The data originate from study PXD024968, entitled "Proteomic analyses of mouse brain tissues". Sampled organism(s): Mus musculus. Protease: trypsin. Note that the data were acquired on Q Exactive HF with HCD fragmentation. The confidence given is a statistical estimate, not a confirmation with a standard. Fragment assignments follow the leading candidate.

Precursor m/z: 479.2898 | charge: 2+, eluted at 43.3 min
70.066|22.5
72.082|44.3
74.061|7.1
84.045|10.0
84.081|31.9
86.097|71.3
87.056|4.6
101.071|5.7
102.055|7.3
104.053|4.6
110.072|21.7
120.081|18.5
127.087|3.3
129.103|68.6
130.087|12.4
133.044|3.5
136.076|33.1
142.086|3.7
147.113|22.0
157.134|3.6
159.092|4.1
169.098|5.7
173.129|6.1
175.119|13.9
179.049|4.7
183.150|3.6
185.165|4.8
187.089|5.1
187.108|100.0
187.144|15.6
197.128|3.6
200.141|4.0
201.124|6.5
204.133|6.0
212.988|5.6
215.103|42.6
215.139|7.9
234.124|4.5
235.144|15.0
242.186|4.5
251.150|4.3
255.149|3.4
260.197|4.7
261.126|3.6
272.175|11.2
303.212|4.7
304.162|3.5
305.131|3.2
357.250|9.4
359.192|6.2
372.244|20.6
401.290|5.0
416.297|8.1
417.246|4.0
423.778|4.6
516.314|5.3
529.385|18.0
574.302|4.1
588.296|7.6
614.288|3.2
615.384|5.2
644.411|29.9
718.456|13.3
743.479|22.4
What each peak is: 147.113 y1 +K, 303.212 y2 +R, 416.297 y3 +I, 529.385 y4 +L, 644.411 y5 +D, 743.479 y6 +V, 372.244 y6²⁺, 215.103 b2 +DV, 129.103 y1-H2O, 130.087 y1-NH3, 187.108 a2, 72.082 V immonium, 84.081 K-NH3 immonium, 86.097 L/I immonium
Candidate sequences:
1. DVVDLIRK | 0.99
PTMs: none
Formula: C42H76N12O13
Theoretical neutral mass: 956.5655 Da
Matched intensity: 57%
Backbone bonds with an ion: 6 of 7
Protein's organism: Mus musculus